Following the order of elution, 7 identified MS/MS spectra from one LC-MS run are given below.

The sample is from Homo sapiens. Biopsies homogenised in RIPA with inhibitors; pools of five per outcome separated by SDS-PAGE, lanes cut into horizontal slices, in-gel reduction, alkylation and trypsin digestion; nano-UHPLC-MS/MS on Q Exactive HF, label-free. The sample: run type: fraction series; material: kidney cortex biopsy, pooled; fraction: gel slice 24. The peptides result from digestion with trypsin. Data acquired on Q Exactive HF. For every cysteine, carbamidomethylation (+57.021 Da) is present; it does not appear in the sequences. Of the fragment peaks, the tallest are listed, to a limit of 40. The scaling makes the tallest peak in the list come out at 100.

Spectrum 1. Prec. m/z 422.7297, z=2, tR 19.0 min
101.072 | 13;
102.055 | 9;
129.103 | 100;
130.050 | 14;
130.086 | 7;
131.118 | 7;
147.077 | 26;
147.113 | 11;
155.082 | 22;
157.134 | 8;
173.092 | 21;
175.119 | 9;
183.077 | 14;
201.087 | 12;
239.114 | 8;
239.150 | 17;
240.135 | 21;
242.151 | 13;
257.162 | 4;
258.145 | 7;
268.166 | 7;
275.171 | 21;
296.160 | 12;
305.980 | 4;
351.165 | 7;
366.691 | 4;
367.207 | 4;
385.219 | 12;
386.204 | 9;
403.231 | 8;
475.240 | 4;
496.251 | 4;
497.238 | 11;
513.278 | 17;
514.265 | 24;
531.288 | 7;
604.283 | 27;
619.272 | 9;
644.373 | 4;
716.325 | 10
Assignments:
147.077 → y1+
275.171 → y2+
403.231 → y3+
531.288 → y4+
644.373 → y5+
201.087 → b2+
130.050 → y1-NH3+
257.162 → y2-H2O+
258.145 → y2-NH3+
385.219 → y3-H2O+
386.204 → y3-NH3+
513.278 → y4-H2O+
514.265 → y4-NH3+
183.077 → b2-H2O+
296.160 → b3-H2O+
102.055 → a1+
173.092 → a2+
101.072 → immonium Q
Peptide matches:
- EALQQKQ	0.95

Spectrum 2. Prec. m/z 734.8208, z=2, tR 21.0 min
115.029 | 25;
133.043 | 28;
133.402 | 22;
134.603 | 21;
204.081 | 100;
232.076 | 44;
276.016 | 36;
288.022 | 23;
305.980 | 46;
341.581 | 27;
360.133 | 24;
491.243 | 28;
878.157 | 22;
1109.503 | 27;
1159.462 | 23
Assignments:
491.243 → y5+
1109.503 → y10+
232.076 → b2+
360.133 → b3+
133.043 → a1+
204.081 → a2+
Peptide matches:
- CAQGCICKGASEK	0.90

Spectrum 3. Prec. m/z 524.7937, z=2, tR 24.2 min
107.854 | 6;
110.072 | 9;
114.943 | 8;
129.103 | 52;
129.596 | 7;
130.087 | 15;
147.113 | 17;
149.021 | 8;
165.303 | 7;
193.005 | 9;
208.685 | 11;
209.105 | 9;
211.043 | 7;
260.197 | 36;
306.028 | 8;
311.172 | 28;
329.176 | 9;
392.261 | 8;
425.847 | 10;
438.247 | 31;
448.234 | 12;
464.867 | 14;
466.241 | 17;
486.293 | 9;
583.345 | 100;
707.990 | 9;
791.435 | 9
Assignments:
147.113 → y1+
260.197 → y2+
486.293 → y4+
583.345 → y5+
791.435 → y7+
466.241 → b4+
129.103 → y1-H2O+
130.087 → y1-NH3+
311.172 → b3-H2O+
448.234 → b4-H2O+
438.247 → a4+
209.105 → int AH
110.072 → immonium H
Peptide matches:
- [+42.0106]-SKAHPPELK	0.99

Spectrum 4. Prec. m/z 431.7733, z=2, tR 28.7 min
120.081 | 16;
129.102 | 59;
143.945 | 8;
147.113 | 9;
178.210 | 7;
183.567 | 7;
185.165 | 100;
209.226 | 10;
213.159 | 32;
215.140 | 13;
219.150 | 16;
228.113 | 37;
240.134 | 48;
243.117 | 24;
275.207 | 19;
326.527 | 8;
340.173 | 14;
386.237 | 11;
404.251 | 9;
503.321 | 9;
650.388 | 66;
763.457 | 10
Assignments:
147.113 → y1+
275.207 → y2+
404.251 → y3+
503.321 → y4+
650.388 → y5+
763.457 → y6+
213.159 → b2+
129.102 → y1-H2O+
386.237 → y3-H2O+
185.165 → a2+
120.081 → immonium F
Peptide matches:
- VLFVEKK	0.98

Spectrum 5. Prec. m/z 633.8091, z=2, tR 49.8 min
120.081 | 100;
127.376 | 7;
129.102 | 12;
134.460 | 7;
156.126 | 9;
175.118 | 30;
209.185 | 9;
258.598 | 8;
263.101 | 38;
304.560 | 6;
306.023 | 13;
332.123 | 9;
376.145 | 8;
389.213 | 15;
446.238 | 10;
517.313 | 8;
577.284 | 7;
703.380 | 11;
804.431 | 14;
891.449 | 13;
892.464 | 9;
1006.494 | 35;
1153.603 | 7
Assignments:
175.118 → y1+
389.213 → y3+
517.313 → y4+
703.380 → y5+
804.431 → y6+
446.238 → y7++
1006.494 → y8+
577.284 → y9++
376.145 → b3+
263.101 → int FD
120.081 → immonium F
Peptide matches:
- [+42.0106]-AFDSTWKVDR	0.99

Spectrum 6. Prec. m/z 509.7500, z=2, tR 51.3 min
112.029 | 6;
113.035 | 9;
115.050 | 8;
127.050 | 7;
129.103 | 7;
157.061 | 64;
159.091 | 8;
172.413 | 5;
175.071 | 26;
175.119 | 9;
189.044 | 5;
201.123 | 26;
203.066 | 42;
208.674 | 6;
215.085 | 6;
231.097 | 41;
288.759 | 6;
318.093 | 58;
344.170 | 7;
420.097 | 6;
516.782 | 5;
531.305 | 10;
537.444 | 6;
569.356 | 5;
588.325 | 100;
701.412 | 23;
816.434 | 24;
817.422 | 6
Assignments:
175.119 → y1+
531.305 → y4+
588.325 → y5+
701.412 → y6+
816.434 → y7+
203.066 → b2+
318.093 → b3+
344.170 → y2-NH3+
175.071 → a2+
115.050 → int GG
159.091 → immonium W
Peptide matches:
- SDDLGGLWR	0.99

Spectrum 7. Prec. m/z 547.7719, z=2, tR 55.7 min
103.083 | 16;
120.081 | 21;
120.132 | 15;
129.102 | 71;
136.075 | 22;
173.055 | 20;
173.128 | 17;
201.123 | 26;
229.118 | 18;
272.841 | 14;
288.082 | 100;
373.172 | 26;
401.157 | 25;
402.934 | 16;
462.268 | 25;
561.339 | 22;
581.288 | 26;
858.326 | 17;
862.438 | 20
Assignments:
581.288 → y5+
173.055 → b2+
288.082 → b3+
862.438 → b8+
462.268 → int LGKY
136.075 → immonium Y
Peptide matches:
- DGDILGKYVD	0.90